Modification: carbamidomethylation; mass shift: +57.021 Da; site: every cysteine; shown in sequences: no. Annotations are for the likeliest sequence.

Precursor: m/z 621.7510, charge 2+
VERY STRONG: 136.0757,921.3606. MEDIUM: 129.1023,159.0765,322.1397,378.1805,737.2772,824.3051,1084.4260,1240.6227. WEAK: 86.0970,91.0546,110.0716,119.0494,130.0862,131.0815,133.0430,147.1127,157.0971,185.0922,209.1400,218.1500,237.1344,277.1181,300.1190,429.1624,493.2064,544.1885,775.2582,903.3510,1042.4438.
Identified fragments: y1 147.1127, y2 218.1500, y3 378.1805, y4 493.2064, y6 737.2772, y7 824.3051, y8 921.3606, y9 1084.4260, b2 159.0765, b3 322.1397, y1-H2O 129.1023, y1-NH3 130.0862, y8-H2O 903.3510, a2 131.0815, internal PS-CO 157.0971, internal PS 185.0922, internal PSD 300.1190, internal PSDE 429.1624, internal PSDED 544.1885, immonium C(cam) 133.0430, immonium Y 136.0757
Top hit: TGYPSDEDCAK
Estimated probability: 0.99
Modified residues: only the fixed ones | Elemental formula: C50H75N13O22S | Calculated mass: 1241.4870 Da | Mass error: +0.3 ppm | Explained intensity: 91% | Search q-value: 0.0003 | Residues whose order the peaks leave open: T1-G2, D6-E7

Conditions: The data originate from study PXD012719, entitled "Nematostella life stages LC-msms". Derived from Nematostella vectensis. The protein sample was treated with trypsin for digestion. Instrument | Q Exactive. Peaks come from MaxQuant's processed lists, in which most multiply charged fragments are given as 1+.